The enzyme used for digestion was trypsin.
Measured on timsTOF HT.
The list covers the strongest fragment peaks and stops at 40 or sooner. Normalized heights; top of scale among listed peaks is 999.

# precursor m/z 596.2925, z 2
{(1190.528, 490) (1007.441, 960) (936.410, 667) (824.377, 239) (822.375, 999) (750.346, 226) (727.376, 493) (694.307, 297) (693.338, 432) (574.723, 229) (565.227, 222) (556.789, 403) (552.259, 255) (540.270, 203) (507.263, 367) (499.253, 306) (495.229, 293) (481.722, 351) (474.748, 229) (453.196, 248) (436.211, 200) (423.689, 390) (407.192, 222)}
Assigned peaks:
507.263 y4
693.338 y6 +DA
822.375 y7 +E
936.410 y8 +N
1007.441 y9 +A
499.253 b5
495.229 y9-18^2
552.259 y10-17^2
Sequence: AIANEDAFNAR (very strong, 99%)
Modifications: none
Monoisotopic mass: 1190.5680 Da
Bond coverage: 5 of 10
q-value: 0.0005
From protein: Minor head protein (A0AB39AIH1)
Neutral mass: 1190.570 Da
Residues the ladder does not order: A1-I2, D6-A7, F8-R11